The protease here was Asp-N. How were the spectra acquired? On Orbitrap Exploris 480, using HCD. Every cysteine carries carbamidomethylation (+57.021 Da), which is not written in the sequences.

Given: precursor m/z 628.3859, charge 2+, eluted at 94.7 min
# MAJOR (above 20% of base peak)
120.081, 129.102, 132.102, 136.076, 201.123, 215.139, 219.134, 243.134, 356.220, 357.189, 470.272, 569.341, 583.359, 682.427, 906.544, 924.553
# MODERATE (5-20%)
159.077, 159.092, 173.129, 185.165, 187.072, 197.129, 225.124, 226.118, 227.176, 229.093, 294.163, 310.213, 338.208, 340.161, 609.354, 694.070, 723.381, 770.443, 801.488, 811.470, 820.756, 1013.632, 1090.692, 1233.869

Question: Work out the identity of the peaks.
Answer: y1 at 132.10 | y2 at 219.13 | y7 at 801.49 | y9 at 1013.63 | b2 at 243.13 | b3 at 356.22 | b7 at 811.47 | b8 at 924.55 | y2-18 at 201.12 | b2-18 at 225.12 | b3-18 at 338.21 | b8-18 at 906.54 | a2 at 215.14 | internal LL at 227.18 | internal NN at 229.09 | internal NNK at 357.19 | internal NNKI at 470.27

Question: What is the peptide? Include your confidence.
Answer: ELLVNNKIISL 99%

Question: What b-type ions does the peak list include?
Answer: b2, b3, b7 and b8.